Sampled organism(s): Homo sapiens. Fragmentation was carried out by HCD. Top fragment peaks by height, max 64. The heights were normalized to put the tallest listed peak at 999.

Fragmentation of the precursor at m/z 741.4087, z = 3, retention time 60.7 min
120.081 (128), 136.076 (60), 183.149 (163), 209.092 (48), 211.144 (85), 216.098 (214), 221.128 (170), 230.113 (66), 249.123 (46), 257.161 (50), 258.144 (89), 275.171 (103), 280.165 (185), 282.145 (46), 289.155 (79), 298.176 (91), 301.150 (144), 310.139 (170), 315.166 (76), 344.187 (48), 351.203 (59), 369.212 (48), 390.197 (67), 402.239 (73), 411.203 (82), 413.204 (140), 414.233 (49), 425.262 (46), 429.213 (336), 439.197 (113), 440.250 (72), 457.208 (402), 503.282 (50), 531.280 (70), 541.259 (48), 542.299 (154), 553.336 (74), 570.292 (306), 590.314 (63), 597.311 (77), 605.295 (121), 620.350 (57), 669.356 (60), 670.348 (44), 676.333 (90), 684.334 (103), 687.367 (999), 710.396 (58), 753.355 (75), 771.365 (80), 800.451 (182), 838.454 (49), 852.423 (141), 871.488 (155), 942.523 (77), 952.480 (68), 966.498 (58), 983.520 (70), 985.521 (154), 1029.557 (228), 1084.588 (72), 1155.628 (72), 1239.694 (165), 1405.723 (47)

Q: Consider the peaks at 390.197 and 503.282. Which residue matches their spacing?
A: Observed 113.085, residue mass 113.084, matched to leucine or isoleucine (L/I).

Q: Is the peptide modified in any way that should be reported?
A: Yes; cyclisation to pyroglutamate on the N-terminus.

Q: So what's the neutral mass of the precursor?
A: With 1.00728 as the proton mass, (m/z − 1.00728) × 3 = 2221.204 Da.

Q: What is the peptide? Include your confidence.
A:
- (pyro)-QPTFINSVLPISAALPSLDQK: firm

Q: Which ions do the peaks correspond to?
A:
- y2, 275.171
- y3, 390.197
- y4, 503.282
- y5, 590.314
- y6, 687.367
- y6^2, 344.187
- y7, 800.451
- y8, 871.488
- y9, 942.523
- y10, 1029.557
- y12, 1239.694
- y12^2, 620.350
- b2, 209.092
- b3, 310.139
- b4, 457.208
- b5, 570.292
- b6, 684.334
- b7, 771.365
- b9, 983.520
- y2-H2O, 257.161
- y2-NH3, 258.144
- y6-H2O, 669.356
- b4-H2O, 439.197
- b7-H2O, 753.355
- b8-H2O, 852.423
- b9-NH3, 966.498
- b14-NH3, 1405.723
- a3, 282.145
- a4, 429.213
- a5, 542.299
- internal LP-CO, 183.149
- internal LP, 211.144
- internal TF-CO, 221.128
- internal SAA, 230.113
- internal TF, 249.123
- internal PIS-H2O, 280.165
- internal PIS, 298.176
- internal NSV, 301.150
- internal INS, 315.166
- internal PISA, 369.212
- internal PSLD, 413.204
- internal INSV, 414.233
- internal PISAA, 440.250
- internal PSLDQ, 541.259
- internal PISAAL, 553.336
- imm. F, 120.081

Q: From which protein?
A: Acetylcholinesterase collagenic tail peptide (COLQ, Q9Y215), residues 23 to 43.

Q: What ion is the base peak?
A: What appears at m/z 687.367 is y6, namely the last 6 residues (PSLDQK), charge 1+.